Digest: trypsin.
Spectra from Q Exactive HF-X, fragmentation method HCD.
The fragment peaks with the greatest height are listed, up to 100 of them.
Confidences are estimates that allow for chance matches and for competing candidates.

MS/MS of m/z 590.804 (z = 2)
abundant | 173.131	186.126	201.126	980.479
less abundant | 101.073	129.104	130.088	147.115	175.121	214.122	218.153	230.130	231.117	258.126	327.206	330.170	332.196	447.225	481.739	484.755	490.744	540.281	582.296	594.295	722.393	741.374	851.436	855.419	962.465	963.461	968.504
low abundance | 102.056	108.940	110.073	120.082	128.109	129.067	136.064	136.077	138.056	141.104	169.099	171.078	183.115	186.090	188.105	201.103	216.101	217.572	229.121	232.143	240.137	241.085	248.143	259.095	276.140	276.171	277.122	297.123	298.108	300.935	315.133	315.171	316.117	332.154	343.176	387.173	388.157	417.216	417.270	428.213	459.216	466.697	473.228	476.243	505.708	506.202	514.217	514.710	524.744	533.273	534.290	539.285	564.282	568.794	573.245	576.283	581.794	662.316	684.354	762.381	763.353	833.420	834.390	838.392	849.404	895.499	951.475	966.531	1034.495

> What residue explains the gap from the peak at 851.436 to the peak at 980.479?
Measured gap 129.043 versus residue mass 129.043: a match to glutamate (E).

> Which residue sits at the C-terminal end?
K, that is, lysine.

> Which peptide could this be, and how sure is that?
#1 TVEEKFDNAK | 99%

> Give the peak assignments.
a2 173.131
y8 980.479
b2 201.126
y8-H2O++ 481.739
y1-H2O 129.104
y5 594.295
y7 851.436
y1 147.115
y6 722.393
y3 332.196
y8++ 490.744
y9++ 540.281
b8 963.461
y8-H2O 962.465
y1-NH3 130.088
precursor-NH3++ 582.296
b3 330.170
y4 447.225
y2 218.153
precursor-H2O++ 581.794
immonium E 102.056
b7 849.404
int NA 186.090
int EE 259.095
int EE-H2O 241.085
y7-H2O 833.420
immonium F 120.082
y5-H2O 576.283
b4 459.216
b2-H2O 183.115
int VE 229.121
y7-H2O++ 417.216
b8-H2O++ 473.228
b9 1034.495
y3-NH3 315.171

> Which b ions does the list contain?
b2, b3, b4, b7, b8 and b9.

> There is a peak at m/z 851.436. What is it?
m/z 851.436 = y7; the last 7 residues (EKFDNAK), charge 1+.

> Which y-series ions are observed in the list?
y1, y2, y3, y4, y5, y6, y7, y8 and y9.

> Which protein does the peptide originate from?
CsbD family protein (KII88_07710, A0AB35G0F8, Leuconostoc gelidum), residues 2 to 11 (other genes whose proteins hold it: 1).